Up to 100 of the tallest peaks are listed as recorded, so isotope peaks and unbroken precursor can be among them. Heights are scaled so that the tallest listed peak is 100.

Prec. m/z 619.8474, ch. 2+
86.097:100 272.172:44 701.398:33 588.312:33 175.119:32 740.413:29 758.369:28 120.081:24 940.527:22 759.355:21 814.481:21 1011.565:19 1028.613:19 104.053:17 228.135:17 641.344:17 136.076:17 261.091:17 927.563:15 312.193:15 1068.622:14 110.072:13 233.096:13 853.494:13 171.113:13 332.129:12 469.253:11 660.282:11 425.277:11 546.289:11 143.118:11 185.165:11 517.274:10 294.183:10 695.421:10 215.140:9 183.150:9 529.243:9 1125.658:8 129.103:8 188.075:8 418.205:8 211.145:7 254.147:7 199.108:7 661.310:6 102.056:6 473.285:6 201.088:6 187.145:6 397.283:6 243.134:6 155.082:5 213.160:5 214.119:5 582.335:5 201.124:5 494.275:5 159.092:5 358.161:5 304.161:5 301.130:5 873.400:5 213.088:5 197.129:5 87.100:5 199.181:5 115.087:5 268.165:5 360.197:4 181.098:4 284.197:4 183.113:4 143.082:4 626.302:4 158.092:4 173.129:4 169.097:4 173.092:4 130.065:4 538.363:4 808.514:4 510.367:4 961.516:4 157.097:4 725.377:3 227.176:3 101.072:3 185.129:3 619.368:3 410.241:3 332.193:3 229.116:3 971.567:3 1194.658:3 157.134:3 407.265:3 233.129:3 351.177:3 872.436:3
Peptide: AGVASIVFFTAR
Confidence: 99%
Modified residues: none; Formula: C58H91N15O15; Calculated mass: 1237.6819 Da; Cleavages seen: 7 of 11; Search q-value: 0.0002; Protein: 4-carboxy-2-hydroxymuconate-6-semialdehyde dehydrogenase (ligC, A0ABY3Z9C5); Precursor neutral mass: 1237.680 Da; Residues the ladder does not order: A1-V3, F9-A11
Annotated peaks: 86.097 imm. L/I, 175.119 y1, 740.413 y6, 120.081 imm. F, 940.527 y8, 1011.565 y9, 228.135 b3, 641.344 y5, 853.494 y7, 494.275 y4, 87.100 imm. L/I iso1, 158.092 y1-NH3, 101.072 a2

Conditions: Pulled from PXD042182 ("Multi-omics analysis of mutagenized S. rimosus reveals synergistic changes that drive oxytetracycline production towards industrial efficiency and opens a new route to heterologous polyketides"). The biological material was derived from Streptomyces rimosus subsp. rimosus. Conditions of this sample: material: cells. Peptides were generated by digestion with trypsin. The data come from Q Exactive HF. Fragment peaks have been charge-reduced to 1+ wherever their charge could be determined.